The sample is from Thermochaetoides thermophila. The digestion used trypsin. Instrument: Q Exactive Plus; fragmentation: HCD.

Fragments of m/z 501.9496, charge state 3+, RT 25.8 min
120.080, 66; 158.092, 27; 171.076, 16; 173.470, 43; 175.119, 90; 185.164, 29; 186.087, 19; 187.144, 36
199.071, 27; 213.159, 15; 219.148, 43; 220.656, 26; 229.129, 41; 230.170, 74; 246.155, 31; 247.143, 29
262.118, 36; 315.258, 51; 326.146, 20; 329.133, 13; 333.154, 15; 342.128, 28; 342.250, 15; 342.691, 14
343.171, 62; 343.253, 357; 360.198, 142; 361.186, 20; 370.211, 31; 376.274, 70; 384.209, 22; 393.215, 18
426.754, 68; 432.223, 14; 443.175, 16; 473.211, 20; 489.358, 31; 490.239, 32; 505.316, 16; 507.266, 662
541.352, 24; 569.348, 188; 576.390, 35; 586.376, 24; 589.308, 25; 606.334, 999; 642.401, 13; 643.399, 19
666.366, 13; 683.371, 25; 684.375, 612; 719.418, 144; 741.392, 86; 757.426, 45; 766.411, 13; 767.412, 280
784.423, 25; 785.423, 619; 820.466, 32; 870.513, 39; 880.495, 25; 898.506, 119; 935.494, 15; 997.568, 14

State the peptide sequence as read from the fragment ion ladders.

The precursor is at m/z 501.9496, its charge is 3+, and its neutral mass is 1502.827 Da.

y ladder, starting at 19.018 for water plus a proton, read from the C-terminus:
y1 175.119: +156.101 = R
y2 246.155: +71.036 = A
y3 360.198: +114.043 = N
y4 507.266: +147.068 = F
y5 606.334: +99.068 = V
y6 719.418: +113.084 = L/I
y7 820.466: +101.048 = T
y8 935.494: +115.028 = D
From the last y ion to the intact peptide (MH+): 568.34 = an unread stretch

b ions: N-terminus first, starting mass one proton (1.007):
b1 343.253: +342.246 = L/I with the terminal +229.16
b3 569.348: +226.095 = possibly E + P (order not shown)
b4 684.375: +115.027 = D
b5 785.423: +101.048 = T
b6 898.506: +113.083 = L/I
b7 997.568: +99.062 = V

Sequence with mass gaps: [TMT6plex]-L[226.095 Da]DTLVFNAR. I and L are not distinguished.

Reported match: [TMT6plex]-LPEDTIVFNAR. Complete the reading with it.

Gap 226.095 -> PE (226.095)
The whole peptide comes to 1502.830 Da, against 1502.827 measured.

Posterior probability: 0.99
Marked peaks: [(175.119, "y1"), (246.155, "y2"), (360.198, "y3"), (507.266, "y4"), (606.334, "y5"), (719.418, "y6"), (820.466, "y7"), (935.494, "y8"), (343.253, "b1"), (569.348, "b3"), (684.375, "b4"), (785.423, "b5"), (898.506, "b6"), (997.568, "b7"), (158.092, "y1-NH3"), (229.129, "y2-NH3"), (343.171, "y3-NH3"), (490.239, "y4-NH3"), (589.308, "y5-NH3"), (666.366, "b4-H2O"), (767.412, "b5-H2O"), (880.495, "b6-H2O"), (315.258, "a1"), (541.352, "a3"), (757.426, "a5"), (870.513, "a6"), (185.164, "int. IV-CO"), (186.087, "int. NA"), (213.159, "int. IV"), (219.148, "int. VF-CO"), (247.143, "int. VF"), (262.118, "int. FN"), (333.154, "int. FNA"), (342.128, "int. PED"), (361.186, "int. VFN"), (432.223, "int. VFNA"), (443.175, "int. PEDT"), (120.080, "F immonium"), (230.170, "tag ion")]